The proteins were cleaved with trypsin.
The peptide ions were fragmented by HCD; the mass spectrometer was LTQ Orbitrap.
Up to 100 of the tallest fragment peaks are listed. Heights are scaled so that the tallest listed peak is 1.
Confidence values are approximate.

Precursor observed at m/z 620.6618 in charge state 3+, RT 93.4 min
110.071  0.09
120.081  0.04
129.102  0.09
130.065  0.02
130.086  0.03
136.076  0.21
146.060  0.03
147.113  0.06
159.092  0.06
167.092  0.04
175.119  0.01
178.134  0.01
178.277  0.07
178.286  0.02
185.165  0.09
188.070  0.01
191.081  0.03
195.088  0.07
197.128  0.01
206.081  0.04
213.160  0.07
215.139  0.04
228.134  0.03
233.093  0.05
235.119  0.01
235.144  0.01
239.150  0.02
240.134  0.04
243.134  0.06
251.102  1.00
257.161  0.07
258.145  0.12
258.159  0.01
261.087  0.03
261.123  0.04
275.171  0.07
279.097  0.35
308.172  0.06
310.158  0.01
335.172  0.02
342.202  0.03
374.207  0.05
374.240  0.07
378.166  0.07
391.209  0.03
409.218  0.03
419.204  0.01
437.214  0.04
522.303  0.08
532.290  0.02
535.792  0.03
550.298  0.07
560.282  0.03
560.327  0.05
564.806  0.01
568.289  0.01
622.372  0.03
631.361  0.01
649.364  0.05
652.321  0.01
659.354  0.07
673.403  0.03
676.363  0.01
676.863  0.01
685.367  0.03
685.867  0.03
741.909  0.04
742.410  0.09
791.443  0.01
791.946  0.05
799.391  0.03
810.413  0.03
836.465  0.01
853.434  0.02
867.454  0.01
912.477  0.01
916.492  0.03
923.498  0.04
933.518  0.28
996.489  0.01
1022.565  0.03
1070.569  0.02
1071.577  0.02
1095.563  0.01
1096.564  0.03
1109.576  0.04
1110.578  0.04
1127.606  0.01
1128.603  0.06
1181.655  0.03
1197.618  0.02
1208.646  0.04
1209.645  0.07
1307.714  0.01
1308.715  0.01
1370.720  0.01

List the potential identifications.
DYVLELGHPYLWVQK
Probability correct: 99%

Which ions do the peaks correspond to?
{"110.071": "immonium H", "129.102": "y1-H2O", "130.086": "y1-NH3", "136.076": "immonium Y", "147.113": "y1", "159.092": "immonium W", "167.092": "int GH-CO", "185.165": "int VL-CO", "195.088": "int GH", "213.160": "int VL", "215.139": "int LE-CO", "228.134": "int VQ", "235.119": "int HP", "243.134": "int LE", "251.102": "a2", "257.161": "y2-H2O", "258.145": "y2-NH3", "261.087": "b2-H2O", "261.123": "int PY", "275.171": "y2", "279.097": "b2", "308.172": "int LGH", "342.202": "int VLE", "374.207": "int PYL", "374.240": "y3", "378.166": "b3", "437.214": "int ELGH", "535.792": "y8++", "659.354": "int PYLWV", "673.403": "y5", "676.363": "y11-H2O++", "676.863": "y11-H2O++ isotope", "685.367": "y11++", "685.867": "y11++ isotope", "741.909": "y12++", "791.443": "y13++", "836.465": "y6", "916.492": "y7-NH3", "933.518": "y7", "1070.569": "y8", "1071.577": "y8 isotope", "1110.578": "y9-NH3", "1127.606": "y9"}

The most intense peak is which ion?
The identity of the m/z 251.102 peak is a2: the first 2 residues (DY), charge 1+, minus CO.

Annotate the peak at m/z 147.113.
m/z 147.113 is assigned as y1, that is, the last residue (K), charge 1+.

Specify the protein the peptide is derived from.
THO complex subunit 5 homolog (Thoc5, Q8BKT7), residues 432 to 446.

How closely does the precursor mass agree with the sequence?
A theoretical m/z of 620.6612 puts the error at +1.0 ppm.